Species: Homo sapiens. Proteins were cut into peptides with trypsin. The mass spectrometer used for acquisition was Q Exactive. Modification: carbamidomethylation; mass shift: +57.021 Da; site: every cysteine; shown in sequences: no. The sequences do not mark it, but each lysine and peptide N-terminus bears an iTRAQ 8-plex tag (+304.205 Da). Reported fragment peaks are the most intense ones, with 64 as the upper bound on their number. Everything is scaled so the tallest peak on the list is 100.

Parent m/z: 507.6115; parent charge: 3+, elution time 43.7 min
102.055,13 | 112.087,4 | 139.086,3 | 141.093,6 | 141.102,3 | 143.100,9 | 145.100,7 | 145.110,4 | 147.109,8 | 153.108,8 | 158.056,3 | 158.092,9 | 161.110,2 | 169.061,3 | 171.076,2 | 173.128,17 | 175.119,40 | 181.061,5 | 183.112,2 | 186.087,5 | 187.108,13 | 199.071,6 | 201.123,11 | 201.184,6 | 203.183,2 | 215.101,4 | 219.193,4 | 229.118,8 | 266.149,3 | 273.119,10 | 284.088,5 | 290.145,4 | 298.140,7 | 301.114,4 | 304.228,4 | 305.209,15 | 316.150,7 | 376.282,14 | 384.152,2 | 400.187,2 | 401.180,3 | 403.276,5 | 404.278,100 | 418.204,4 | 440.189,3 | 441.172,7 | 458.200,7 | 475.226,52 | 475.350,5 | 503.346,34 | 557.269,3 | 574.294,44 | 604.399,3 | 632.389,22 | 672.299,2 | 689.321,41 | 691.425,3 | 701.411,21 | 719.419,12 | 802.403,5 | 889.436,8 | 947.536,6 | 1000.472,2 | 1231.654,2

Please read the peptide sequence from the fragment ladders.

The uncharged mass of the precursor at m/z 507.6115 (3+) is 1519.813 Da.

We read the y series from the C-terminus, starting from water plus a proton (19.018):
y1 175.119: +156.101 = R
y2 290.145: +115.026 = D
y3 418.204: +128.059 = Q
y4 475.226: +57.022 = G
y5 574.294: +99.068 = V
y6 689.321: +115.027 = D
y7 802.403: +113.082 = L/I
y8 889.436: +87.033 = S
Subtract the last y ion from the whole peptide (MH+): 631.38 = a gap of unknown composition

b fragments, read from the N-terminus, starting with one proton (1.007):
b1 404.278: +403.271 = V with the terminal +304.21
b2 503.346: +99.068 = V
b3 632.389: +129.043 = E
b4 719.419: +87.030 = S
b6 947.536: +228.117 = possibly D + L/I, or E + V (order not shown)

Record: peptide VVESLDVGQDR, matched; mass 1519.815 Da, calculated. The masses do not tell L from I, so that choice is not read from the ladders.

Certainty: confident
Labelled peaks: 175.119 [y(1)+]; 290.145 [y(2)+]; 418.204 [y(3)+]; 475.226 [y(4)+]; 574.294 [y(5)+]; 689.321 [y(6)+]; 802.403 [y(7)+]; 889.436 [y(8)+]; 404.278 [b(1)+]; 503.346 [b(2)+]; 632.389 [b(3)+]; 719.419 [b(4)+]; 947.536 [b(6)+]; 158.092 [y(1)-NH3+]; 273.119 [y(2)-NH3+]; 401.180 [y(3)-NH3+]; 458.200 [y(4)-NH3+]; 557.269 [y(5)-NH3+]; 672.299 [y(6)-NH3+]; 1000.472 [y(9)-H2O+]; 701.411 [b(4)-H2O+]; 376.282 [a(1)+]; 475.350 [a(2)+]; 604.399 [a(3)+]; 691.425 [a(4)+]; 173.128 [int(SL-CO)]; 183.112 [int(SL-H2O)]; 186.087 [int(GQ)]; 187.108 [int(DV-CO)]; 201.123 [int(SL)]; 215.101 [int(DV)]; 229.118 [int(VE)]; 298.140 [int(VES-H2O)]; 301.114 [int(GQD)]; 316.150 [int(VES)]; 102.055 [imm E]; 112.087 [imm R-NH3]